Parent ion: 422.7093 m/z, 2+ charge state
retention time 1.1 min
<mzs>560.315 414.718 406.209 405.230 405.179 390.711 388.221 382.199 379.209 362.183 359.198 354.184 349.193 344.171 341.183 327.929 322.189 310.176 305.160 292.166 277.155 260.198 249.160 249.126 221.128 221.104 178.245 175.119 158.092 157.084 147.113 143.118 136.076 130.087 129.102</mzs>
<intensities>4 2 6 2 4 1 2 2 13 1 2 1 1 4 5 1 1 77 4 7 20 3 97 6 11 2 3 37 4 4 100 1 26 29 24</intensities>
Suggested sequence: M[Oxidation]HSQIGR
Conf.: 90%
Modifications: oxidation on M1 | Molecular formula: C33H57N13O11S | Explained intensity: 10% | Bond coverage: 3 of 6 | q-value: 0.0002 | Stretches of unproven order: S3-G6
Explained peaks:
y1: 175.119
y5: 560.315
y1-NH3: 158.092
b2-CH4SO: 221.104
p-CH4SO++: 390.711
y6++: 349.193

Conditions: Taxon: Moorella thermoacetica ATCC 39073. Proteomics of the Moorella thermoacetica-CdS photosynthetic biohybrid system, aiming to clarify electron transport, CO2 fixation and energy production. Experimental condition: strain: ATCC 39073. Protein cleavage by trypsin. For these measurements the instrument was Orbitrap Fusion Lumos and fragmentation was done by HCD.